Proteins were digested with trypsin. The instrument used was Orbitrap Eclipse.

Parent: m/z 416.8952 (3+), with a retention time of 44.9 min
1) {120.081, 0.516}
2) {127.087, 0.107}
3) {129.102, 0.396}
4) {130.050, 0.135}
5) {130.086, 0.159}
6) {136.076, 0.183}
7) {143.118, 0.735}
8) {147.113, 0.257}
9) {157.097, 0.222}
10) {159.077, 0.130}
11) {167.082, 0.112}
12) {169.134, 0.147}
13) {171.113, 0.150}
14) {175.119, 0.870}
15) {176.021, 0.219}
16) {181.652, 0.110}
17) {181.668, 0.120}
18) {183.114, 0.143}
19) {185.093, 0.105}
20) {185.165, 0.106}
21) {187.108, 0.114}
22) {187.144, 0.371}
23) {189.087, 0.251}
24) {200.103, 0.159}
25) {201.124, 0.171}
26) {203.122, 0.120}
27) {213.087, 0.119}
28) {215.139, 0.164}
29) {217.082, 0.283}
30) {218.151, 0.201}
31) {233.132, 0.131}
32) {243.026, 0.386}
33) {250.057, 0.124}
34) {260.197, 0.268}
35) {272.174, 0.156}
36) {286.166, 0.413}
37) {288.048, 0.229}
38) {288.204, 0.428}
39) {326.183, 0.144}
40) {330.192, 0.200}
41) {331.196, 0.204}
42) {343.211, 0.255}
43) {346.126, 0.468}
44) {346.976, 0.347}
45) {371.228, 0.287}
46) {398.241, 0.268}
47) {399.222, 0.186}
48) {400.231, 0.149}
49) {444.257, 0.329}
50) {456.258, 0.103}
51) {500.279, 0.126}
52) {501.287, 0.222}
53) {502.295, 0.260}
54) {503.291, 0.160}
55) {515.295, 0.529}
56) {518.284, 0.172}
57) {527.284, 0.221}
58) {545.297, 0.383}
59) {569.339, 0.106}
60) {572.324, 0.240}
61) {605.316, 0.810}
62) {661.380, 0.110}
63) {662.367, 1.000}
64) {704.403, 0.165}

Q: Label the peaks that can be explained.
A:
* 147.113 = y1
* 260.197 = y2
* 518.284 = y4
* 605.316 = y5
* 545.297 = b5
* 129.102 = y1-H2O
* 130.086 = y1-NH3
* 371.228 = y3-H2O
* 500.279 = y4-H2O
* 398.241 = b4-H2O
* 399.222 = b4-NH3
* 527.284 = b5-H2O

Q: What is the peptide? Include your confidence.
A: KSVTEVSEELK
How sure: 99%

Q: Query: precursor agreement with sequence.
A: Referenced to the computed m/z of 416.8942, the error is +2.3 ppm.

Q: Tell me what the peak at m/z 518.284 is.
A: The peak at m/z 518.284 comes from y4, that is, the last 4 residues (EELK), charge 1+.

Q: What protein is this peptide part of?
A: NAD(P) transhydrogenase subunit beta (pntB, P96834), residues 463 to 473.